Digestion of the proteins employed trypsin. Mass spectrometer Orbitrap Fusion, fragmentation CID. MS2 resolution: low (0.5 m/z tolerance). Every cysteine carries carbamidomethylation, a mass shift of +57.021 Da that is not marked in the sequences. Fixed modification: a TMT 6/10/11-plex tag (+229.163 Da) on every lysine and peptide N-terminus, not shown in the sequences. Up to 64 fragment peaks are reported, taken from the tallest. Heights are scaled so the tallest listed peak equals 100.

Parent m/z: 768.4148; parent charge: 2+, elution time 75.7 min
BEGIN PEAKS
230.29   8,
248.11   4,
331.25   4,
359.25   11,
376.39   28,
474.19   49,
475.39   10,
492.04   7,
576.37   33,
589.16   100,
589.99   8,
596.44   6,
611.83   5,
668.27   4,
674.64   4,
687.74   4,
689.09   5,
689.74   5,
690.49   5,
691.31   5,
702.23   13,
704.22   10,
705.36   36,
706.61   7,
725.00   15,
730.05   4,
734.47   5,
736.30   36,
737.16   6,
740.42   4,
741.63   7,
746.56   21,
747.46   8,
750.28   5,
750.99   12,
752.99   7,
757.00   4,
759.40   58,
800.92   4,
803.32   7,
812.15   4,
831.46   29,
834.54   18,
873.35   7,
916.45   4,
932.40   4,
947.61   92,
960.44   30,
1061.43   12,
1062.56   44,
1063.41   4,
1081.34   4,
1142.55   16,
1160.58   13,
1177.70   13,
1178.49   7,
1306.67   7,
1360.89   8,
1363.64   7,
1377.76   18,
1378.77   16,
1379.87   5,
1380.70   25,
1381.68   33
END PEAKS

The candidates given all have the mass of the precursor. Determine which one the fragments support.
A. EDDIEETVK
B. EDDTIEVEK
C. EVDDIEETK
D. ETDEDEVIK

A, sequence EDDIEETVK. Looking at matched b and y ions, we get 15 for A, 11 for B, 5 for C and 6 for D.

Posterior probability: 99%
Identified fragments:
376.39 y1
576.37 y3
705.36 y4
834.54 y5
947.61 y6
1062.56 y7
1177.70 y8
359.25 b1
474.19 b2
589.16 b3
702.23 b4
831.46 b5
960.44 b6
1061.43 b7
1160.58 b8
1142.55 b8-H2O
331.25 a1
803.32 a5
932.40 a6
759.40 p-H2O 2+
589.99 b3 isotope
1063.41 y7 isotope